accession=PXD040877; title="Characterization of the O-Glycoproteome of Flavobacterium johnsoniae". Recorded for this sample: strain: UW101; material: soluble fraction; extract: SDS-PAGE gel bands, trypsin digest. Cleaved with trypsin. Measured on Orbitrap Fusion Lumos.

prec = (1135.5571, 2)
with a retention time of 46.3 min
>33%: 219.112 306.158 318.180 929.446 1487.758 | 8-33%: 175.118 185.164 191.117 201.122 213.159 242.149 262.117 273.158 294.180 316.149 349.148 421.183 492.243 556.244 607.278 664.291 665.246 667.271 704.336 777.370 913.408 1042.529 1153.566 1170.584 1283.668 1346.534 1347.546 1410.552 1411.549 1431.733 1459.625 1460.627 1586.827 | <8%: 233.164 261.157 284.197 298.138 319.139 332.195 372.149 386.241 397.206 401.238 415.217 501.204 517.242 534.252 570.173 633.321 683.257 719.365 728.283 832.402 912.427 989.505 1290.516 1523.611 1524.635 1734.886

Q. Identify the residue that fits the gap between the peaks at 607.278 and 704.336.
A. Peak-to-peak difference 97.058; matches proline (P), residue mass 97.053.

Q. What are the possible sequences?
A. FNSSTFVGFLQLPQPSVDMR
Estimated confidence: secure
Close rivals: none close

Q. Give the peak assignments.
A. y8 = 929.446 | y2 = 306.158 | y13 = 1487.758 | GFL internal = 318.180 | y9 = 1042.529 | y6 = 704.336 | y11 = 1283.668 | y14 = 1586.827 | y10 = 1170.584 | y10-NH3 = 1153.566 | y1 = 175.118 | b2 = 262.117 | b3 = 349.148 | y3 = 421.183 | y5 = 607.278 | LQ internal = 242.149 | b6-NH3 = 667.271 | FL-CO internal = 233.164 | y8-NH3 = 912.427 | FL internal = 261.157

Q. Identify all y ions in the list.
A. y1, y2, y3, y5, y6, y8, y9, y10, y11, y13 and y14.